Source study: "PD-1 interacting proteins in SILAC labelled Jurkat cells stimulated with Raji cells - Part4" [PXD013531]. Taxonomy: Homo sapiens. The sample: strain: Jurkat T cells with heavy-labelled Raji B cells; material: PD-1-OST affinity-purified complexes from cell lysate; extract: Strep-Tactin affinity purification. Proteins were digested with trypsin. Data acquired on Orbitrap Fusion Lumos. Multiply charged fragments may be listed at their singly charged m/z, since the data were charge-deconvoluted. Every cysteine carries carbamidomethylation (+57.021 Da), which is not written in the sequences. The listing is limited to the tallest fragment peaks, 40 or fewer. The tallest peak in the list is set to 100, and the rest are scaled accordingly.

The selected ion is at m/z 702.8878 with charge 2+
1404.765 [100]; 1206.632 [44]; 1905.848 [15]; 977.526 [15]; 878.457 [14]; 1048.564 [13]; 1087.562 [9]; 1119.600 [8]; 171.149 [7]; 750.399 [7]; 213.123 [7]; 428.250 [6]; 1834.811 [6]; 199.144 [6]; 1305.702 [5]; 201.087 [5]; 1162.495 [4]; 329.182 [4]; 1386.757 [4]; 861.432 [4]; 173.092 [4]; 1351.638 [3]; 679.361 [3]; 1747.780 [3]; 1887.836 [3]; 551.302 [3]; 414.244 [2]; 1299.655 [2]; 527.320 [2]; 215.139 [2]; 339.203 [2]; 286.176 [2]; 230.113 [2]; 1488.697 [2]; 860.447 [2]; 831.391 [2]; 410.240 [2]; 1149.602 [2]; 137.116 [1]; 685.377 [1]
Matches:
  VVSAAVQAQHSATK[Label:13C(6)15N(2)] | 99%
Precursor error: -0.1 ppm; Matched intensity: 79%; Backbone bonds with an ion: 11 of 13; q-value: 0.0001; Measured neutral mass: 1403.761 Da
Annotation:
* 414.24 = y4+
* 551.30 = y5+
* 679.36 = y6+
* 750.40 = y7+
* 878.46 = y8+
* 977.53 = y9+
* 1048.56 = y10+
* 1119.60 = y11+
* 1206.63 = y12+
* 1305.70 = y13+
* 199.14 = b2+
* 286.18 = b3+
* 428.25 = b5+
* 527.32 = b6+
* 1149.60 = b12+
* 137.12 = y1-H2O+
* 860.45 = y8-H2O+
* 861.43 = y8-NH3+
* 339.20 = b4-H2O+
* 410.24 = b5-H2O+
* 171.15 = a2+
* 1404.77 = p+
* 173.09 = internal-AT
* 230.11 = internal-SAA
* 329.18 = internal-VSAA